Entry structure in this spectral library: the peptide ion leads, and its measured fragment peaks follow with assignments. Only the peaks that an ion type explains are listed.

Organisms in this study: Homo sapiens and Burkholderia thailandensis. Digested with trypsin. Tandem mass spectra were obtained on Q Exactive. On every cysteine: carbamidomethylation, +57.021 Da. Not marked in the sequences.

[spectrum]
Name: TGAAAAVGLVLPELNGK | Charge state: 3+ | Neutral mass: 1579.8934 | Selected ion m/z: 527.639
          MZ            I        label
======================================
     129.103         11.4       y1-H2O
     147.113          6.7           y1
     159.077         12.7           b2
     230.115          6.6           b3
     270.182          7.3      int VGL
     301.152          9.3           b4
     318.178         17.1           y3
     329.182         33.8         y6++
     340.188         12.5      int LPE
     372.189          7.9           b5
     385.727          6.1         y7++
     414.234          6.2       y4-NH3
     425.214          9.9       b6-H2O
     431.263         15.5           y4
     443.223         11.1           b6
     542.296         11.3           b7
     560.305          9.3           y5
     581.304         23.9       b8-H2O
     599.315         22.3           b8
     640.333          9.6       y6-NH3
     657.357        100.0           y6
     694.391         10.1       b9-H2O
     712.400         21.2           b9
     770.441         25.7           y7
     811.474          7.0          b10
     869.509          8.0           y8
How sure: high

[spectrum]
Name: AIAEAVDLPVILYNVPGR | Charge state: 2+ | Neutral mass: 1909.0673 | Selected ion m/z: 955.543
          MZ            I        label
======================================
     157.134          9.5           a2
     171.113          2.5       int AV
     173.092          3.8    int AE-CO
     175.120          3.0           y1
     185.129         13.1           b2
     201.086         12.6       int AE
     256.166          8.2           b3
     272.124         23.6      int AEA
     286.140          2.4      int AVD
     300.156          5.6      int EAV
     310.214          2.8      int LPV
     312.168          2.8       y3-NH3
     329.193         28.1           y3
     357.213          4.2           a4
     367.197          3.1       b4-H2O
     371.196          4.5     int AEAV
     385.210         12.6           b4
     415.181          3.5     int EAVD
     428.256         11.2           y4
     456.242         12.4           b5
     527.318          4.9           a6
     542.306          7.4           y5
     555.313          8.9           b6
     670.343         17.5           b7
     705.365         14.5           y6
     783.426          7.5           b8
     818.456         14.2           y7
     819.444          5.8    y15-NH3++
     931.540          6.2           y8
    1127.661        100.0          y10
    1240.725         15.3          y11
    1355.771         28.1          y12
    1454.828         11.7          y13
How sure: high